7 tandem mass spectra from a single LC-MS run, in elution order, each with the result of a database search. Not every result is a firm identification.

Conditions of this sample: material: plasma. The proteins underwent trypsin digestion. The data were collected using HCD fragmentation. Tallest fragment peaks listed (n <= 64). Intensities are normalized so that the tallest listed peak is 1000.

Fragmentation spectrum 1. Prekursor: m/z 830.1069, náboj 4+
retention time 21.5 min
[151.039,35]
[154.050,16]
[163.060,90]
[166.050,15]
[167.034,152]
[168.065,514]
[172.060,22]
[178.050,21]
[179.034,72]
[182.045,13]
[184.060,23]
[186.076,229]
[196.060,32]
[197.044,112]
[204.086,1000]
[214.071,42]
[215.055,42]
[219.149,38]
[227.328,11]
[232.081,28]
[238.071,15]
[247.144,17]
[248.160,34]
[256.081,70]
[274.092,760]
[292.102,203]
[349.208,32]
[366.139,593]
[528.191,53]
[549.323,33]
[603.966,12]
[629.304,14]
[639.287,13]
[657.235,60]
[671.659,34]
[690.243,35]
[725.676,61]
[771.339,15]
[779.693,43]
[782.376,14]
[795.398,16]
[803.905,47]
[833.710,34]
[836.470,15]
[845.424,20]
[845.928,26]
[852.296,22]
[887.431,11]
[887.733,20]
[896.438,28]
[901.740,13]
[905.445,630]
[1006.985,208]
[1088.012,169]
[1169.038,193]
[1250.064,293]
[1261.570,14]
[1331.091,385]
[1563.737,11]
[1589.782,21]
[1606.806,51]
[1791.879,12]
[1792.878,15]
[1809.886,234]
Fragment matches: 248.160 is y2, 349.208 is y3, 549.323 is y5, 836.470 is y8, 247.144 is b2, 771.339 is b7, 639.287 is b6-H2O, 219.149 is a2, 168.065 is oxonium HexNAc-2H2O, 186.076 is oxonium HexNAc-H2O, 204.086 is oxonium HexNAc, 274.092 is oxonium NeuAc-H2O, 292.102 is oxonium NeuAc, 366.139 is oxonium HexHexNAc, 528.191 is oxonium Hex2HexNAc, 603.966 is Y1^3, 657.235 is oxonium HexHexNAcNeuAc, 671.659 is Y2^3, 725.676 is Y3^3, 779.693 is Y4^3, 803.905 is Y0^2, 833.710 is Y5^3, 905.445 is Y1^2, 1006.985 is Y2^2, 1088.012 is Y3^2, 1169.038 is Y4^2, 1250.064 is Y5^2, 1606.806 is Y0, 1809.886 is Y1
Best candidate: FVEGSHN(+1710.60)STVSLTTK
Estimated probability: 0.90

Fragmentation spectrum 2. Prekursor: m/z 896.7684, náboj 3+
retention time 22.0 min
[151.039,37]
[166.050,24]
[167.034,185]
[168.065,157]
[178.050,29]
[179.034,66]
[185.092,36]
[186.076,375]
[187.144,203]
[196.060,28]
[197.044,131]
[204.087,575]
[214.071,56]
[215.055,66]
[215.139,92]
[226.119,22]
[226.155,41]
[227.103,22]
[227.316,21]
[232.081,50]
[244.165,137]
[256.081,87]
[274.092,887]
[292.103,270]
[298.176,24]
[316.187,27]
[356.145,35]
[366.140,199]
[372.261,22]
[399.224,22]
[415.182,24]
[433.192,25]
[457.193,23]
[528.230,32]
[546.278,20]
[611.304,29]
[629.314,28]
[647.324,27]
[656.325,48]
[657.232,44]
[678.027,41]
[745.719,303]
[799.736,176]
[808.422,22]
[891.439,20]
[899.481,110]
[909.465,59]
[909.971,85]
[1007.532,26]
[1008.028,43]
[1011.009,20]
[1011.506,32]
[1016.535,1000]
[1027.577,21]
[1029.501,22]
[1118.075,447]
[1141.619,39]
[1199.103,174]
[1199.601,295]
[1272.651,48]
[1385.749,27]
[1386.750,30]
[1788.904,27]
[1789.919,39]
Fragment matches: 244.165 is y2, 372.261 is y3, 899.481 is y8, 1027.577 is y9, 1141.619 is y10, 1272.651 is y11, 1385.749 is y12, 808.422 is y14^2, 909.465 is y16^2, 215.139 is b2, 316.187 is b3, 647.324 is b6, 1788.904 is b16, 226.155 is y2-H2O, 298.176 is b3-H2O, 399.224 is b4-H2O, 629.314 is b6-H2O, 187.144 is a2, 168.065 is oxonium HexNAc-2H2O, 186.076 is oxonium HexNAc-H2O, 204.087 is oxonium HexNAc, 274.092 is oxonium NeuAc-H2O, 292.103 is oxonium NeuAc, 366.140 is oxonium HexHexNAc, 657.232 is oxonium HexHexNAcNeuAc, 678.027 is Y0^3, 745.719 is Y1^3, 1016.535 is Y0^2, 1118.075 is Y1^2, 227.103 is internal-PE, 356.145 is internal-PEE, 433.192 is internal-TTTE, 457.193 is internal-PEET, 528.230 is internal-PEETA, 656.325 is internal-PEETAK, 909.971 is y16^2 iso1, 1386.750 is y12 iso1, 1789.919 is b16 iso1
Best candidate: TITTTEIMNKPEETAKPK and O-linked sugar of composition HexNAc1Hex1NeuAc1 (+656.228 Da), position not fixed by the fragments
Estimated probability: 0.90

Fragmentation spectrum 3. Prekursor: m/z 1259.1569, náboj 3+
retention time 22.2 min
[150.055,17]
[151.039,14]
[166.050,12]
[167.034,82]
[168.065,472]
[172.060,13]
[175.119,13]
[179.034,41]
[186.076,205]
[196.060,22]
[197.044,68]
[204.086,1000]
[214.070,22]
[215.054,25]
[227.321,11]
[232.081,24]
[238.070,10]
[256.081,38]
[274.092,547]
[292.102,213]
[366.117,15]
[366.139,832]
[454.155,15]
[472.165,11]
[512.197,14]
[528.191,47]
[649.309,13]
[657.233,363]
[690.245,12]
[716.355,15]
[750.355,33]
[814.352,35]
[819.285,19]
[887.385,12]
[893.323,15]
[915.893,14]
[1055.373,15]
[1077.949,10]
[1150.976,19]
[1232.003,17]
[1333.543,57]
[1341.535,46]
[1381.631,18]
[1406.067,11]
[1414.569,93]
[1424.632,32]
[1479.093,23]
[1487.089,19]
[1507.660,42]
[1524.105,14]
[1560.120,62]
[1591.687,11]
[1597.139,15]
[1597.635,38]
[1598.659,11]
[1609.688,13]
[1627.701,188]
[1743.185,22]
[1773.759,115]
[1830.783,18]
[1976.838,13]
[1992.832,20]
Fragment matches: 175.119 is y1, 649.309 is y5, 750.355 is y6, 168.065 is oxonium HexNAc-2H2O, 186.076 is oxonium HexNAc-H2O, 204.086 is oxonium HexNAc, 274.092 is oxonium NeuAc-H2O, 292.102 is oxonium NeuAc, 366.139 is oxonium HexHexNAc, 512.197 is oxonium HexHexNAcFuc, 528.191 is oxonium Hex2HexNAc, 657.233 is oxonium HexHexNAcNeuAc, 814.352 is Y1^2, 887.385 is Y1+Fuc^2, 915.893 is Y2^2, 1077.949 is Y4^2, 1424.632 is Y0, 1627.701 is Y1, 1773.759 is Y1+Fuc, 1830.783 is Y2, 1976.838 is Y2+Fuc, 1992.832 is Y3
Best candidate: MDGASN(+2350.83)VTC(+57.02)INSR
Estimated probability: 0.90

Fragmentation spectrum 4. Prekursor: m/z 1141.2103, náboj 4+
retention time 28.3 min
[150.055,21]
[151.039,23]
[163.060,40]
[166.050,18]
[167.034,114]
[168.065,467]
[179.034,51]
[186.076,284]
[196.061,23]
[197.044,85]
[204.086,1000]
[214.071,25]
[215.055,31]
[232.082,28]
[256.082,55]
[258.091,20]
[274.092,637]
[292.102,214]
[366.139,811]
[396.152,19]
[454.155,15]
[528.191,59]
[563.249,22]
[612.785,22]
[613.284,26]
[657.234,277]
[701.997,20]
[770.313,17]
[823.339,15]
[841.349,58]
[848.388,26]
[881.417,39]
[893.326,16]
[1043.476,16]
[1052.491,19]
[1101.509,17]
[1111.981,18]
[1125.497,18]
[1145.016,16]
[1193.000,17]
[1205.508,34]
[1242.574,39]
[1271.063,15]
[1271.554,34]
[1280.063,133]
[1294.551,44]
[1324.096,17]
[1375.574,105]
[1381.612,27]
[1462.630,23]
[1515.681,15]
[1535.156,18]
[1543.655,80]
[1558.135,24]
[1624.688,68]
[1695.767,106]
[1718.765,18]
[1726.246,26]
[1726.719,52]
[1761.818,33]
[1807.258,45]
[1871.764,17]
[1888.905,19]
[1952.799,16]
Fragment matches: nothing assigned
Best candidate: no peptide assigned

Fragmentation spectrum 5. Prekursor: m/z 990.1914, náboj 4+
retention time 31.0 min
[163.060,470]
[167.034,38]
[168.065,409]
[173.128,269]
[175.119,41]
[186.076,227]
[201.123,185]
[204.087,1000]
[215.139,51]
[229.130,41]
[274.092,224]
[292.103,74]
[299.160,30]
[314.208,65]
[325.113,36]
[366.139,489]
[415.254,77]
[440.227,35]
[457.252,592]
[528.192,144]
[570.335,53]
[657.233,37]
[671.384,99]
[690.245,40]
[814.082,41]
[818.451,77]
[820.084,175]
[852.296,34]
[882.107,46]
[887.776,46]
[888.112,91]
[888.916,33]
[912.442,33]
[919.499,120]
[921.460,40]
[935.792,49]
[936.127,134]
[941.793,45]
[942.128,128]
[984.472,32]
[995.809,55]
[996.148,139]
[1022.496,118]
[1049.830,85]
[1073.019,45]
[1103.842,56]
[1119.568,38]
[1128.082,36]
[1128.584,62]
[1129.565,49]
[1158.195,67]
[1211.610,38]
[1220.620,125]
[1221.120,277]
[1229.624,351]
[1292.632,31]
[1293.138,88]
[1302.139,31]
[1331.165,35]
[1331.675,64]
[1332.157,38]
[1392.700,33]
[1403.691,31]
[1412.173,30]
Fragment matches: 175.119 is y1, 457.252 is y4, 229.130 is y4^2, 570.335 is y5, 671.384 is y6, 818.451 is y7, 919.499 is y8, 201.123 is b2, 314.208 is b3, 415.254 is b4, 440.227 is y4-NH3, 912.442 is y17-NH3^2, 173.128 is a2, 168.065 is oxonium HexNAc-2H2O, 186.076 is oxonium HexNAc-H2O, 204.087 is oxonium HexNAc, 366.139 is oxonium HexHexNAc, 528.192 is oxonium Hex2HexNAc, 820.084 is Y1^3, 887.776 is Y2^3, 941.793 is Y3^3, 995.809 is Y4^3, 1049.830 is Y5^3, 1128.082 is Y0^2, 1229.624 is Y1^2, 1331.165 is Y2^2, 215.139 is internal-LT, 888.112 is Y2^3 iso1, 942.128 is Y3^3 iso1, 996.148 is Y4^3 iso1, 1128.584 is Y0^2 iso1, 1331.675 is Y2^2 iso1
Best candidate: TVLTPATNHMGNVTFTIPANR with an N-glycan of about 1703 Da, composition not settled
Estimated probability: 0.90

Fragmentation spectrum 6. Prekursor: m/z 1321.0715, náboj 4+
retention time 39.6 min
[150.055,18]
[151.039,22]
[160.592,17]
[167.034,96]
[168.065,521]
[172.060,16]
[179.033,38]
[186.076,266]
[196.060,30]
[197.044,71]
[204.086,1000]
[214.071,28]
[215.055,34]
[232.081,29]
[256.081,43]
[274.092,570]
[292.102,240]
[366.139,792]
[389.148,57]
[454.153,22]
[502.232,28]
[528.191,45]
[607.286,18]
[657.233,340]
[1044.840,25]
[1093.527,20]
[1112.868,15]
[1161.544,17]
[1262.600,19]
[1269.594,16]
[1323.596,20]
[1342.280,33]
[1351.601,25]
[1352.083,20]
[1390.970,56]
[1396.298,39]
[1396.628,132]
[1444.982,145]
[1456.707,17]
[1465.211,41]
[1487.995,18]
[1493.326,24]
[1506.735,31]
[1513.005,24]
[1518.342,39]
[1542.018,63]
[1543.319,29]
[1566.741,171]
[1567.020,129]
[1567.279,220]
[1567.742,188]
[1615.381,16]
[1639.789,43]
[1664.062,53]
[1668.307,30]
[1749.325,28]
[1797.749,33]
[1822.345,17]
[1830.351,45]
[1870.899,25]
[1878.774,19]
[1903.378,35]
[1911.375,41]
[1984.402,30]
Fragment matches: nothing assigned
Best candidate: unknown

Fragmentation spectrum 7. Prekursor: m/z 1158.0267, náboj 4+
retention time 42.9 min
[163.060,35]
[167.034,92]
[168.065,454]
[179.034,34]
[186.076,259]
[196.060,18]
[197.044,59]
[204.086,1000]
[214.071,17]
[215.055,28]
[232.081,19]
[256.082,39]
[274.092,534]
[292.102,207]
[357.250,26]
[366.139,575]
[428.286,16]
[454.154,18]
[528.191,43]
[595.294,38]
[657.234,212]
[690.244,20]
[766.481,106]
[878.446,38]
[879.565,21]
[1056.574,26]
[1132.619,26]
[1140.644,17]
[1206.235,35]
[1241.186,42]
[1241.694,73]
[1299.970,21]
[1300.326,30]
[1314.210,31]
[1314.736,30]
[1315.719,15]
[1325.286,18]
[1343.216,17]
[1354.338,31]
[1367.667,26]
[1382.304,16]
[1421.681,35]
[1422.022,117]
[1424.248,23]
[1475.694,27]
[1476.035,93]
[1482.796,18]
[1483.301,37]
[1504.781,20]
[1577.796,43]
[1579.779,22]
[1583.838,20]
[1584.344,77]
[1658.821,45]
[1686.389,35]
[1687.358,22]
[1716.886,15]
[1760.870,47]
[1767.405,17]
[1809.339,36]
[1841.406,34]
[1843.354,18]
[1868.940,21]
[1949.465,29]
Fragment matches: 357.250 is y3, 428.286 is y4, 766.481 is y7, 879.565 is y8, 168.065 is oxonium HexNAc-2H2O, 186.076 is oxonium HexNAc-H2O, 204.086 is oxonium HexNAc, 274.092 is oxonium NeuAc-H2O, 292.102 is oxonium NeuAc, 366.139 is oxonium HexHexNAc, 528.191 is oxonium Hex2HexNAc, 657.234 is oxonium HexHexNAcNeuAc, 1241.186 is Y1^2, 1314.210 is Y1+Fuc^2, 1504.781 is Y4^2, 1241.694 is Y1^2 iso1
Best candidate: IYSN(+2350.83)HSALESLALIPLQAPLK
Estimated probability: 0.90